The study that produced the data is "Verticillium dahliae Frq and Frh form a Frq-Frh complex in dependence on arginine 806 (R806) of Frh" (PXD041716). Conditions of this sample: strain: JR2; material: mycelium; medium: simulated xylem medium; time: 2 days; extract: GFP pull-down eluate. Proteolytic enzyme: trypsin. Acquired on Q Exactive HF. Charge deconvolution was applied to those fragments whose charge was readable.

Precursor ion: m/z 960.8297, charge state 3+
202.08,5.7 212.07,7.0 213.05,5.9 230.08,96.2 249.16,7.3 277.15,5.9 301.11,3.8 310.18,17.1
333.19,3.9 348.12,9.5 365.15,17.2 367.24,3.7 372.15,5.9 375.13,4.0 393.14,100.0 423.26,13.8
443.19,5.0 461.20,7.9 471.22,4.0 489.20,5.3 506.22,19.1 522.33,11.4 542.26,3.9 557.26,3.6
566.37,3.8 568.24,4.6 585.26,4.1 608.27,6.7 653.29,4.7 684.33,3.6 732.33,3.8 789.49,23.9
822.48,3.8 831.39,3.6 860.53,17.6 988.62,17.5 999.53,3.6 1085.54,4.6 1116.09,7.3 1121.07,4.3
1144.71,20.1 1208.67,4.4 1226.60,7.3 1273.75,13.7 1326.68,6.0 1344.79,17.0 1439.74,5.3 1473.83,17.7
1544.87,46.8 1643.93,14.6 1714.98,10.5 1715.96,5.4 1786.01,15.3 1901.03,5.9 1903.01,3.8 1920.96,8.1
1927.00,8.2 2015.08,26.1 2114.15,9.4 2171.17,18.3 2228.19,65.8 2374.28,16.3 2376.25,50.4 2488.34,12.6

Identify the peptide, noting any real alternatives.
DNYLFGGVNDAAVAEAEGVKAPAVVLYK (confident)

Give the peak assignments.
m/z 202.08: a2
m/z 212.07: b2-H2O
m/z 213.05: b2-NH3
m/z 230.08: b2
m/z 249.16: int. YL-CO
m/z 277.15: int. YL
m/z 301.11: int. NDA
m/z 310.18: y2
m/z 365.15: a3
m/z 367.24: int. PAVV
m/z 372.15: int. NDAA
m/z 375.13: b3-H2O
m/z 393.14: b3
m/z 423.26: y3
m/z 489.20: b4-NH3
m/z 506.22: b4
m/z 522.33: y4
m/z 653.29: b5
m/z 789.49: y7
m/z 822.48: y16(2+)
m/z 860.53: y8
m/z 988.62: y9
m/z 999.53: y20-NH3(2+)
m/z 1144.71: y11
m/z 1273.75: y12
m/z 1344.79: y13
m/z 1473.83: y14
m/z 1544.87: y15
m/z 1643.93: y16
m/z 1714.98: y17
m/z 1786.01: y18
m/z 1901.03: y19
m/z 2015.08: y20
m/z 2114.15: y21
m/z 2171.17: y22
m/z 2228.19: y23
m/z 2488.34: y25